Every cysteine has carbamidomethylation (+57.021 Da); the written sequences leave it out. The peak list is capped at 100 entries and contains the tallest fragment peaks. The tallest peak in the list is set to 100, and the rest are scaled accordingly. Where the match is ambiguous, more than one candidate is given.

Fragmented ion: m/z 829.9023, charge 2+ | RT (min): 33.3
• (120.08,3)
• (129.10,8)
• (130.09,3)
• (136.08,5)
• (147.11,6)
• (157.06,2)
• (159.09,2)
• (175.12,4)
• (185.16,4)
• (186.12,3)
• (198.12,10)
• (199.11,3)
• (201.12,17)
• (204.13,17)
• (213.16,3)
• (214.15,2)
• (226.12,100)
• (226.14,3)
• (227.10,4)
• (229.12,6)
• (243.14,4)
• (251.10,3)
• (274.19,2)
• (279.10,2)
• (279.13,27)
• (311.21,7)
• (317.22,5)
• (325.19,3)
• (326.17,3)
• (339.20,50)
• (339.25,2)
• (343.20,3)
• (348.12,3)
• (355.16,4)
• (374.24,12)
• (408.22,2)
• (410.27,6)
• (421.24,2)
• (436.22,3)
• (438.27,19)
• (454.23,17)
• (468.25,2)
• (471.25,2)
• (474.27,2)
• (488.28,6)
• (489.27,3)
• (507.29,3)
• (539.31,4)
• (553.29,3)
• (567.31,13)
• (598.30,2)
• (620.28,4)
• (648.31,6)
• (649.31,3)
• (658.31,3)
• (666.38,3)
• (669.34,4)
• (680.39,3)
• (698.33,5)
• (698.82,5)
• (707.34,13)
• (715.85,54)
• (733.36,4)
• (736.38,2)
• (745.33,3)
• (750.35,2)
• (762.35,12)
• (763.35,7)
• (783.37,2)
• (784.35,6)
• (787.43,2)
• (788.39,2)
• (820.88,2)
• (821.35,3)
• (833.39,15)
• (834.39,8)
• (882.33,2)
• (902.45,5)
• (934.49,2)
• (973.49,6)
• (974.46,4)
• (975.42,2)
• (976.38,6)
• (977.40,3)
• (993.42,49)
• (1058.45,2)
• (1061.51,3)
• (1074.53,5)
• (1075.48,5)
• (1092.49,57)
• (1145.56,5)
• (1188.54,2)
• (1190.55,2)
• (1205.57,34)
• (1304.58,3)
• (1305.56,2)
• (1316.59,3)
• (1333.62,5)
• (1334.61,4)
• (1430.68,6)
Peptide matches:
* DLPQIVCANCNGLGK - 0.99
Theoretical neutral mass: 1657.7916 Da; Mass error: -0.9 ppm; Order not shown by the fragments: D1-L2
Annotation: 129.10 y_1-18, 130.09 y_1-17, 147.11 y_1, 185.16 int. IV-28, 186.12 y_2-18, 198.12 int. PQ-28, 201.12 a_2, 204.13 y_2, 213.16 int. IV, 226.12 int. PQ, 229.12 b_2, 317.22 y_3, 326.17 b_3, 339.20 int. LPQ, 374.24 y_4, 436.22 b_4-18, 438.27 int. PQIV, 454.23 b_4, 471.25 y_5-17, 488.28 y_5, 539.31 a_5, 567.31 b_5, 598.30 int. PQIVC, 648.31 y_6, 666.38 b_6, 669.34 int. PQIVCA, 707.34 y_13-17^2, 715.85 y_13^2, 745.33 y_7-17, 762.35 y_7, 833.39 y_8, 976.38 y_9-17, 993.42 y_9, 1092.49 y_10, 1188.54 y_11-17, 1205.57 y_11, 1333.62 y_12, 1430.68 y_13

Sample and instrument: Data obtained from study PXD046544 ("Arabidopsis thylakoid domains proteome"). Sample organism: Arabidopsis thaliana. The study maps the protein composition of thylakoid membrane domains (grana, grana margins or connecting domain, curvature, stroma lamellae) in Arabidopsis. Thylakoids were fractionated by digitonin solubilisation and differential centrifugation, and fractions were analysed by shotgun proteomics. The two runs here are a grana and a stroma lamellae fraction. Thylakoids from rosettes solubilised with digitonin, fractions pelleted by differential centrifugation; short SDS-PAGE, in-gel trypsin digestion; C18 nanoLC 60 min gradient, Q Exactive HF data-dependent MS/MS, iRT peptides spiked. The sample: strain: Col-0; genotype: wild type; material: thylakoid stroma lamellae fraction. Enzyme: trypsin. Fragmentation: HCD.